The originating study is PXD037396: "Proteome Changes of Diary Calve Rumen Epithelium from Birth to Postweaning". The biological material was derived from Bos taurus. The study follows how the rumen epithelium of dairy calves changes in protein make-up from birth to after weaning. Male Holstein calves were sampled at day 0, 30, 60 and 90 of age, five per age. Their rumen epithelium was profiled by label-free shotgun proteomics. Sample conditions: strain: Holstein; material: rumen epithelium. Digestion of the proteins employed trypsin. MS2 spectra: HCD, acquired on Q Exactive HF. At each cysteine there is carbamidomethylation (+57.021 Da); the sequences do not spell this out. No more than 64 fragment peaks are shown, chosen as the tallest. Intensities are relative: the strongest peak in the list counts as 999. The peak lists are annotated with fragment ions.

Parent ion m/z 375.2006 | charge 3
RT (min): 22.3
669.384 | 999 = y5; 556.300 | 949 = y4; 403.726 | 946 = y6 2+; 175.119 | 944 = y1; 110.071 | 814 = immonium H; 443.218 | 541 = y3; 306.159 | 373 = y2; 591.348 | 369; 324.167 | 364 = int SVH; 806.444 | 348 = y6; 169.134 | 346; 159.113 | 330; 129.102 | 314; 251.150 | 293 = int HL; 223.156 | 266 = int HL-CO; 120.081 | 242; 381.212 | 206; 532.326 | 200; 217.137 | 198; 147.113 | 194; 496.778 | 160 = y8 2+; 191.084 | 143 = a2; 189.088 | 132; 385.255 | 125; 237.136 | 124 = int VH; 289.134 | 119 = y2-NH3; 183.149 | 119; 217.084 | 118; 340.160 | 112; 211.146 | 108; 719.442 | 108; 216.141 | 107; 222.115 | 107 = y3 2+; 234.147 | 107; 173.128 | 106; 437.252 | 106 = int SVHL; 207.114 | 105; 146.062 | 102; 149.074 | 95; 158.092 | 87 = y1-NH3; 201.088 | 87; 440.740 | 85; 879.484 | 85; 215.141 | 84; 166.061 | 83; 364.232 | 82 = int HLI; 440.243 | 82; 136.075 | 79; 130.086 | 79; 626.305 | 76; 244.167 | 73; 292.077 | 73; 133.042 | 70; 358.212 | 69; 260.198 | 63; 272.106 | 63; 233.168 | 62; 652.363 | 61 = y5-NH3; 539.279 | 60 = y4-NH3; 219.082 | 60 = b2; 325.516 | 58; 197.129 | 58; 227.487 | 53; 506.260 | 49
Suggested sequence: MSVHLIHMR (0.99)
Theoretical neutral mass: 1122.5790 Da | Precursor error: +0.8 ppm | Explained intensity: 60% | Bonds covered: 8 of 8 | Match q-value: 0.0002 | Residues the ladder does not order: none